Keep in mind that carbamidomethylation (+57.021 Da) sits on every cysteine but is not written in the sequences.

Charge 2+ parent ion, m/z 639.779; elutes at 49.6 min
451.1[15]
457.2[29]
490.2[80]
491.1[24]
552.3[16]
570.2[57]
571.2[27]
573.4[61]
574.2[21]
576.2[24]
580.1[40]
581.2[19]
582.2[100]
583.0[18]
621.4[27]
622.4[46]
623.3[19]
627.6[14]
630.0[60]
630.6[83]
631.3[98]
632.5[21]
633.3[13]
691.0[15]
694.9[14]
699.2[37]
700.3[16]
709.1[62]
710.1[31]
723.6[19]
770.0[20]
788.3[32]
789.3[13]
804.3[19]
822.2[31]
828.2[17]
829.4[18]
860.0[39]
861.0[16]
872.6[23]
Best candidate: AAATAALEEMDAD (90%)
PTMs: none
Molecular formula: C51H83N13O23S
Share of listed intensity explained: 35%
Backbone bonds with an ion: 4 of 12
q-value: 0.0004
Precursor neutral mass: 1277.543 Da
Ion assignments: 630.6 [precursor-H2O++], 709.1 [y6], 570.2 [b7], 580.1 [y5], 699.2 [b8], 710.1 [y6 isotope], 822.2 [y7], 457.2 [b6], 571.2 [b7 isotope], 581.2 [y5 isotope], 552.3 [b7-H2O], 700.3 [b8 isotope], 451.1 [y4]

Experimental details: Protease: trypsin. Method used for fragmentation: CID. Low-resolution MS/MS; allow 0.5 m/z on fragment masses.